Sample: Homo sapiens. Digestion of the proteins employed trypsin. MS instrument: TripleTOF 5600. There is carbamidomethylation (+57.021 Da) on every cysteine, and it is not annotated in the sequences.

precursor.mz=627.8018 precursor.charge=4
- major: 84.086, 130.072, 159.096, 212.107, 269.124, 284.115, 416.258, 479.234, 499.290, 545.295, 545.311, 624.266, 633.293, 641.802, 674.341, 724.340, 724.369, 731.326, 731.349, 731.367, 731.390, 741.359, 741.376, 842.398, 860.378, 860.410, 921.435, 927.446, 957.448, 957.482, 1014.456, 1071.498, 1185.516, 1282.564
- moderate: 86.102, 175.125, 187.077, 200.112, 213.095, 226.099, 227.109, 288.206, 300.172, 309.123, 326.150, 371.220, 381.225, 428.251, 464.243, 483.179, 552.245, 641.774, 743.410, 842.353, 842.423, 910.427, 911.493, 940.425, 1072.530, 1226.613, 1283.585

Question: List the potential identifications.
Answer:
  KIDAAQNWLADPNGGPEGEEQIR, 0.99

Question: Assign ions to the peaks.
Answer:
269.124 internal-PNG
288.206 y2+
416.258 y3+
428.251 b4+
464.243 b8++
479.234 y8++
499.290 b5+
545.311 y4+
633.293 y12-NH3++
641.802 y12++
674.341 y5+
724.369 b7-NH3+
731.367 y6+
741.376 b7+
842.398 y7-H2O+
860.410 y7+
910.427 b8-NH3+
940.425 y8-NH3+
957.448 y8+
1071.498 y10+
1226.613 b11+

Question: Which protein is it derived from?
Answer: Vinculin (VCL, P18206), residues 387 to 409.

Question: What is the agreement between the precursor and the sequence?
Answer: We calculate m/z 627.8083, so the error is -10.3 ppm.